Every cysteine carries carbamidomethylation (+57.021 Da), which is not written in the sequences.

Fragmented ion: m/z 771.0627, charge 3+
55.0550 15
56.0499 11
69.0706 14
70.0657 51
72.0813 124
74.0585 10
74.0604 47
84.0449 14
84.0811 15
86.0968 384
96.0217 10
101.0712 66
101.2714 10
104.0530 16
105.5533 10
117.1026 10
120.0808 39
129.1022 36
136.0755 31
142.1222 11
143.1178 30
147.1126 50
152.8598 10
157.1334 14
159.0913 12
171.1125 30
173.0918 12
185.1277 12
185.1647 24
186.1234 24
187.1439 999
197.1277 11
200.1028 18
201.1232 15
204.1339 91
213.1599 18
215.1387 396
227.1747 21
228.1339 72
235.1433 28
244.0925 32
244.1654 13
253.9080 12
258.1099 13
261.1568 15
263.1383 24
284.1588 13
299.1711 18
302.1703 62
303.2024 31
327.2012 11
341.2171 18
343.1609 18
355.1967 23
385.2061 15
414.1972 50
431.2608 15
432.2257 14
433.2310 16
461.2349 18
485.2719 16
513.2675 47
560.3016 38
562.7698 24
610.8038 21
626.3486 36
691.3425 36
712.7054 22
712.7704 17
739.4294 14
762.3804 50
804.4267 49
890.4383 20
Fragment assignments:
V immonium 72.0813
y(1)²⁺ 74.0604
E-H2O immonium 84.0449
K-NH3 immonium 84.0811
L/I immonium 86.0968
Q immonium 101.0712
M immonium 104.0530
y(1)-H2O 129.1022
y(1) 147.1126
AI-CO internal 157.1334
AI internal 185.1277
y(2)-H2O 186.1234
a(2) 187.1439
b(2)-H2O 197.1277
AQ internal 200.1028
IS internal 201.1232
y(2) 204.1339
b(2) 215.1387
II internal 227.1747
QV internal 228.1339
EQ internal 258.1099
b(3)-H2O 284.1588
b(3) 302.1703
y(3) 303.2024
VGAI internal 341.2171
b(4)-H2O 355.1967
EQVG internal 414.1972
y(4) 431.2608
y(5) 560.3016
b(12)²⁺ 562.7698
b(13)-NH3²⁺ 610.8038
y(6) 691.3425
y(7) 762.3804
y(8) 890.4383
Best candidate: TISANGDTHVGAIIAQAMEQVGK
Estimated confidence: secure
Other candidates: none
Modified residues: none; Explained intensity: 78%; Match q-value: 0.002; Species: Cryptococcus neoformans; Peptide ends: one end was not made by the enzyme

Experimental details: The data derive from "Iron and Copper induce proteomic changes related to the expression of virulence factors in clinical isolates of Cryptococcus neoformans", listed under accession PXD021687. The sample was obtained from Cryptococcus neoformans VNI. Conditions of this sample: strain: clinical isolate 2807 (VNI); material: cytoplasmic protein extract of yeast cells; medium: minimal medium. Enzymatic digestion was performed using trypsin. The peptides were measured on Q Exactive HF.